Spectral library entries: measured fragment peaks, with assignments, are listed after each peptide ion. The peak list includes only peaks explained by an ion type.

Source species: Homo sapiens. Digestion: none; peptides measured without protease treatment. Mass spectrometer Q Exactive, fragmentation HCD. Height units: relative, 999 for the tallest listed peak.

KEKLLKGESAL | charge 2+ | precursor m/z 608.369
84.045 83 E-H2O immonium
84.081 523 K-NH3 immonium
86.097 999 L/I immonium
102.055 223 E immonium
132.102 622 y1
203.139 333 y2
240.134 297 b2-H2O
258.145 119 b2
386.241 76 b3
499.328 79 b4
507.306 93 b9²⁺
534.313 111 b10-NH3²⁺
542.823 375 b10²⁺
599.366 138 precursor-H2O²⁺
599.862 236 precursor-NH3²⁺
604.331 189 y6
612.406 167 b5
717.412 149 y7
740.500 110 b6
830.497 136 y8
958.594 300 y9
1087.639 168 y10
Conf.: 99%

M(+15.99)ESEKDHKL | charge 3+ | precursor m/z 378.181
84.045 239 E-H2O immonium
84.081 652 K-NH3 immonium
86.097 999 L/I immonium
102.055 168 E immonium
110.072 190 H immonium
132.102 190 y1
260.197 68 y2
356.848 463 precursor-CH4SO³⁺
397.258 62 y3
428.731 71 y7²⁺
484.245 98 y8-H2O²⁺
495.252 49 y4-NH3
Conf.: 95%

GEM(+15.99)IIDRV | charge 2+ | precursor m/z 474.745
72.081 207 V immonium
84.045 42 E-H2O immonium
86.097 376 L/I immonium
102.055 87 E immonium
118.086 39 y1
159.076 350 a2
187.071 370 b2
233.132 196 internal-M(+15.99)I-CO
259.074 49 internal-EM(+15.99)-H2O
261.127 64 internal-M(+15.99)I
274.187 180 y2
277.085 48 internal-EM(+15.99)
316.097 103 b3-H2O
334.106 448 b3
349.713 334 y6-CH4SO²⁺
381.712 188 y6²⁺
389.214 397 y3
419.196 48 a4
442.745 307 precursor-CH4SO²⁺
447.193 60 b4
502.298 999 y4
615.382 811 y5
698.419 203 y6-CH4SO
762.416 325 y6
Conf.: 99%

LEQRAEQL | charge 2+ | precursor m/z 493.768
84.045 119 E-H2O immonium
86.097 999 L/I immonium
101.071 156 Q immonium
102.055 127 E immonium
132.102 237 y1
173.092 116 internal-AE-CO
201.087 111 internal-AE
215.139 317 a2
242.149 86 y2-H2O
243.134 267 b2
364.193 36 b6²⁺
372.702 61 y6²⁺
428.224 31 b7²⁺
428.706 60 y7-NH3²⁺
485.247 87 precursor-NH3²⁺
598.334 41 b5
616.346 32 y5
699.382 37 a6
709.367 33 b6-H2O
726.393 34 y6-H2O
727.372 335 b6
744.399 268 y6
855.430 135 b7
856.420 108 y7-NH3
873.443 100 y7
Conf.: 99%

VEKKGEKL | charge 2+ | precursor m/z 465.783
72.082 999 V immonium
84.045 245 E-H2O immonium
84.081 900 K-NH3 immonium
86.097 426 L/I immonium
101.108 48 K immonium
102.055 211 E immonium
132.102 72 y1
201.123 358 a2
229.119 235 b2
260.197 109 y2
351.730 188 y6²⁺
400.237 541 b7²⁺
407.247 183 y7-H2O²⁺
416.252 165 y7²⁺
446.262 65 y4
457.275 63 precursor-NH3²⁺
574.352 220 y5
671.379 66 b6
702.450 411 y6
831.497 149 y7
Conf.: 99%